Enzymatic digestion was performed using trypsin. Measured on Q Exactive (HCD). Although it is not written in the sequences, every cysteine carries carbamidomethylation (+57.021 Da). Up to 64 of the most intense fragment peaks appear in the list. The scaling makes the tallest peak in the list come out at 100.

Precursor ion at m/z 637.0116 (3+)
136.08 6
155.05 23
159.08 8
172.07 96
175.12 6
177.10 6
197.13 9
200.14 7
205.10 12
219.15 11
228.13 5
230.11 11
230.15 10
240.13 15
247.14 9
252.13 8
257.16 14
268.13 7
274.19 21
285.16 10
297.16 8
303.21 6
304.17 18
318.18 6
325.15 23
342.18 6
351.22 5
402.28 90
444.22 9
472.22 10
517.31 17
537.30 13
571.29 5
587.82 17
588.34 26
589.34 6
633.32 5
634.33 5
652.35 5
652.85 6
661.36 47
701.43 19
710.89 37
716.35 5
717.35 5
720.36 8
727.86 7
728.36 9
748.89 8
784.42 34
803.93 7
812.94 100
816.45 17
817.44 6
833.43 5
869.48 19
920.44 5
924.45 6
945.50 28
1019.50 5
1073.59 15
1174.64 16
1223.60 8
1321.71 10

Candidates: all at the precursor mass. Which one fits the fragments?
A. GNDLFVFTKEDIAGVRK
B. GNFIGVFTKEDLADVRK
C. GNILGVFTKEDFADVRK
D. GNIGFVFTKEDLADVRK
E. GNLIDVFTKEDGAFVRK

The answer is D, GNIGFVFTKEDLADVRK.

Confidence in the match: confident
Ions assigned: y2 303.21, y3 402.28, y4 517.31, y5 588.34, y6 701.43, y6++ 351.22, y7 816.45, y8 945.50, y9 1073.59, y9++ 537.30, y10 1174.64, y10++ 587.82, y11 1321.71, y11++ 661.36, y12++ 710.89, y13++ 784.42, y14++ 812.94, y15++ 869.48, b2 172.07, b3 285.16, b4 342.18, y11-H2O++ 652.35, y14-H2O++ 803.93, b2-NH3 155.05, b3-NH3 268.13, b4-NH3 325.15, b5-NH3 472.22, b6-NH3 571.29, a3 257.16, int(GF-CO) 177.10, int(NI-CO) 200.14, int(GF) 205.10, int(FV-CO) 219.15, int(NI) 228.13, int(TK) 230.15, int(FV) 247.14, int(GFV) 304.17, int(IGF) 318.18, y11-H2O++ iso1 652.85